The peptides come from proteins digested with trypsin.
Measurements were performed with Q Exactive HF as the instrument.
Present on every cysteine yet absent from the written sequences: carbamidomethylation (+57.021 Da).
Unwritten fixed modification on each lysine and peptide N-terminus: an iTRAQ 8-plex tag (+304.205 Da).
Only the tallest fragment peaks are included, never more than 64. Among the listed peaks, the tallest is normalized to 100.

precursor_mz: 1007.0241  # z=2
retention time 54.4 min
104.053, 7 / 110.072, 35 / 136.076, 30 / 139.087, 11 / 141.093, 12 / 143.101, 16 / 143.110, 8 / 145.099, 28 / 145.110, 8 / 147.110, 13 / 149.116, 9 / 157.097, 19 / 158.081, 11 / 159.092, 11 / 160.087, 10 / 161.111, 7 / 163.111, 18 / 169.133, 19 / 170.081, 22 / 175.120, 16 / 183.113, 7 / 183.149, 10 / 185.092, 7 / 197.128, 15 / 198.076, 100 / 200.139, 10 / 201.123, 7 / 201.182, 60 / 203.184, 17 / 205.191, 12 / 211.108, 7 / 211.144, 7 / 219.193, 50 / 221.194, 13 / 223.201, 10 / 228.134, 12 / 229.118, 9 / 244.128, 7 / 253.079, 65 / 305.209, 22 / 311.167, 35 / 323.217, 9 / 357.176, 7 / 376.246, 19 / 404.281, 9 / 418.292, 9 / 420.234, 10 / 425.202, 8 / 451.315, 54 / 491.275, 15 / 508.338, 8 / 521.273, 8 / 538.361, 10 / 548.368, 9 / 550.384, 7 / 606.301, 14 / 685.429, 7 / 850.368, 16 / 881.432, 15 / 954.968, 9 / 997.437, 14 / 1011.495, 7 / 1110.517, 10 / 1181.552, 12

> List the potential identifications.
ADDEDFIAFFSK, probability 0.99

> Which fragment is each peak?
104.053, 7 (?) / 110.072, 35 (?) / 136.076, 30 (?) / 139.087, 11 (?) / 141.093, 12 (?) / 143.101, 16 (?) / 143.110, 8 (?) / 145.099, 28 (?) / 145.110, 8 (?) / 147.110, 13 (?) / 149.116, 9 (?) / 157.097, 19 (?) / 158.081, 11 (?) / 159.092, 11 (?) / 160.087, 10 (?) / 161.111, 7 (?) / 163.111, 18 (?) / 169.133, 19 (?) / 170.081, 22 (?) / 175.120, 16 (?) / 183.113, 7 (?) / 183.149, 10 (?) / 185.092, 7 (?) / 197.128, 15 (?) / 198.076, 100 (?) / 200.139, 10 (?) / 201.123, 7 (?) / 201.182, 60 (?) / 203.184, 17 (?) / 205.191, 12 (?) / 211.108, 7 (?) / 211.144, 7 (?) / 219.193, 50 (?) / 221.194, 13 (?) / 223.201, 10 (?) / 228.134, 12 (?) / 229.118, 9 (?) / 244.128, 7 (?) / 253.079, 65 (?) / 305.209, 22 (tag ion) / 311.167, 35 (?) / 323.217, 9 (?) / 357.176, 7 (?) / 376.246, 19 (b1) / 404.281, 9 (?) / 418.292, 9 (?) / 420.234, 10 (?) / 425.202, 8 (?) / 451.315, 54 (y1) / 491.275, 15 (b2) / 508.338, 8 (?) / 521.273, 8 (?) / 538.361, 10 (?) / 548.368, 9 (?) / 550.384, 7 (?) / 606.301, 14 (b3) / 685.429, 7 (?) / 850.368, 16 (b5) / 881.432, 15 (?) / 954.968, 9 (?) / 997.437, 14 (b6) / 1011.495, 7 (?) / 1110.517, 10 (b7) / 1181.552, 12 (b8)

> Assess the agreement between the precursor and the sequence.
Calc. m/z 1007.0249, error -0.8 ppm.